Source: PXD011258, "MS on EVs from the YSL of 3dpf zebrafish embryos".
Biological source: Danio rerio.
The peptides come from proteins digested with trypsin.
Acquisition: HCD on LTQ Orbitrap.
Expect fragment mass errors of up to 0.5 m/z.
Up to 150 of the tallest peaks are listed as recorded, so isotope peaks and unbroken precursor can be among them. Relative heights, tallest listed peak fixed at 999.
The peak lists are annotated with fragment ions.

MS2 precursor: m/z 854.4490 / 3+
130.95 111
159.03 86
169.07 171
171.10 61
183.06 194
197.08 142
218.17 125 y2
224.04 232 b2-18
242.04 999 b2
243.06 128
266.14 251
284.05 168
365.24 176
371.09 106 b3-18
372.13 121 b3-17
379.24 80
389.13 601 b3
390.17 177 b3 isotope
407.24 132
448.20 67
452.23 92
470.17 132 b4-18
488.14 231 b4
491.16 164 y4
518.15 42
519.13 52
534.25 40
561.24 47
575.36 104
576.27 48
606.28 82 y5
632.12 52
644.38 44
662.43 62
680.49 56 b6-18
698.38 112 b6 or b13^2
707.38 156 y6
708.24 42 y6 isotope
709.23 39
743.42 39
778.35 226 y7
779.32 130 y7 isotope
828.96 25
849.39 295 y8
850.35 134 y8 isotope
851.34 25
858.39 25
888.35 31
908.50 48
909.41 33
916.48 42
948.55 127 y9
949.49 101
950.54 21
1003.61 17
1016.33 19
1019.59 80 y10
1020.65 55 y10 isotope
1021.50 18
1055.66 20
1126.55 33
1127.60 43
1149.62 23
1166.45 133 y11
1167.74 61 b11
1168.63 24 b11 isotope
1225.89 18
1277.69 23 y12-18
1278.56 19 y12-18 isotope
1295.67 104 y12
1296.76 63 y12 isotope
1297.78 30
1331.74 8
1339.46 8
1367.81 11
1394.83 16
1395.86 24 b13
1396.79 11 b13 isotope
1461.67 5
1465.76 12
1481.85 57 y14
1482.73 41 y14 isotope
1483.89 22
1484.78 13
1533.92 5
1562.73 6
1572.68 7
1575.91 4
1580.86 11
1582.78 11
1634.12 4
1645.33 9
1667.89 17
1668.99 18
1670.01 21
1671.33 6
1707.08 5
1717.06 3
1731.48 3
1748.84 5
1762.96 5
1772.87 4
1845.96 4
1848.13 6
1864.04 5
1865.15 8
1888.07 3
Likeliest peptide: (ac)-AQFVPLPVSVSVEFAVAATDC(cam)IAK (0.85)
Elemental formula: C117H185N27O35S
Theoretical neutral mass: 2560.3247 Da
Precursor error: +0.2 ppm
Explained intensity: 60%
Backbone bonds with an ion: 15 of 23
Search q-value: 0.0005
Source protein: Alpha-2-HS-glycoprotein (AHSG, P12763)
Precursor neutral mass: 2560.325 Da
Order taken from the database: A1-Q2, P5-V10, C21-I22, A23-K24